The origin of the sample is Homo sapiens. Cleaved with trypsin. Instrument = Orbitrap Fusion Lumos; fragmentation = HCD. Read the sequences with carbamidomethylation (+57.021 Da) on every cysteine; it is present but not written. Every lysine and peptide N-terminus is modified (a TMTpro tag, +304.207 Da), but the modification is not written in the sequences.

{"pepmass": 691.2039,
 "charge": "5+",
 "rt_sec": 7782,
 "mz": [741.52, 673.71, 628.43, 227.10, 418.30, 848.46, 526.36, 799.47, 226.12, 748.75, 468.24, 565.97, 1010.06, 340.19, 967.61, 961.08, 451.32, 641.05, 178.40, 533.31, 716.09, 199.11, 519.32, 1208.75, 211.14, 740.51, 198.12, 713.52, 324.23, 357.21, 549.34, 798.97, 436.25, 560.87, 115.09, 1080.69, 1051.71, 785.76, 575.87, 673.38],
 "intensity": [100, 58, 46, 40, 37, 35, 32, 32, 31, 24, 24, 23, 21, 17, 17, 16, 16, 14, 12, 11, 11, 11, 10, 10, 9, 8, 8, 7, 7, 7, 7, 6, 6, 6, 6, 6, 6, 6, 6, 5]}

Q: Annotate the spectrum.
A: y1 +K at 451.32, y4 +PAK at 1051.71, y4(2+) at 526.36, y9(2+) at 848.46, y9(3+) at 565.97, y12(2+) +PLL at 1010.06, y12(3+) at 673.71, y14(3+) +PQ at 748.75, b1 +L at 418.30, b3 +PL at 628.43, b4 +L at 741.52, b6 +PE at 967.61, b7 +L at 1080.69, b8 +Q at 1208.75, y5-H3PO4(2+) at 560.87, y9-H3PO4(2+) at 799.47, y12-H3PO4(2+) at 961.08, a4 at 713.52, int QP-CO at 198.12, int PE-CO at 199.11, int PL at 211.14, int QP at 226.12, int PE at 227.10, int PLL at 324.23, int LPE at 340.19, int PQPL at 436.25, int PELQ at 468.24, int PQPLL at 549.34

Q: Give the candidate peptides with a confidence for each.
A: LPLLPELQPQPLLPQHDS(ph)PAKK, 99%

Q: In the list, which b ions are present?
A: b1, b3, b4, b6, b7 and b8.

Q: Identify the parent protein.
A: Pantothenate kinase 1 (PANK1, Q8TE04), residues 198 to 219.

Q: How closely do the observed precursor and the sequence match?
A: Expected m/z 691.2038; deviation +0.2 ppm.